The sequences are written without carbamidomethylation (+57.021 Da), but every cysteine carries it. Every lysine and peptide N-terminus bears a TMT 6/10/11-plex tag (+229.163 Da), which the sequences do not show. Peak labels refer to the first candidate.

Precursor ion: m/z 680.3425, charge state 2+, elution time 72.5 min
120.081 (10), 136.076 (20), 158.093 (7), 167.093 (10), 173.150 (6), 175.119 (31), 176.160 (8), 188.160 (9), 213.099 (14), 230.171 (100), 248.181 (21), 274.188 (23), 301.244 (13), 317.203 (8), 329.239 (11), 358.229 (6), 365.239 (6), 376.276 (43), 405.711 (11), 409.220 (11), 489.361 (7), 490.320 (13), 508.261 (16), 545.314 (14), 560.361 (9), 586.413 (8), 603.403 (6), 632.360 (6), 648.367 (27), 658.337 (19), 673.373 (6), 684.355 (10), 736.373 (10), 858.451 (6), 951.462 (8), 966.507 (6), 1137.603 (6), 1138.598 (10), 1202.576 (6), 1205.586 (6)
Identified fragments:
mz,ion
175.119,y1
409.220,y3
317.203,b1
545.314,b3
673.373,b4
951.462,b6
158.093,y1-NH3
120.081,imm(F)
136.076,imm(Y)
230.171,intact tag
Putative peptide: SLDQYDFSR (0.99)
Formula: C57[13C]4H91N14[15N]O20 | Precursor error: +2.6 ppm | Share of listed intensity explained: 38% | Backbone bonds with an ion: 5 of 8 | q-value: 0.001 | From protein: Calmodulin-regulated spectrin-associated protein 3 (Camsap3, Q80VC9) | Neutral mass: 1358.670 Da | Residues the ladder does not order: L2-D3, Y5-D6, F7-S8

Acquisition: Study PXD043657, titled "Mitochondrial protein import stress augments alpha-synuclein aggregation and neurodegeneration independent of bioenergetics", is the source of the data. This one is from Mus musculus. Conditions of this sample: material: spinal cord, Triton X-100 insoluble fraction; extract: 0.5% Triton X-100 insoluble fraction. Proteins were cut into peptides with trypsin. The data come from Orbitrap Fusion Lumos.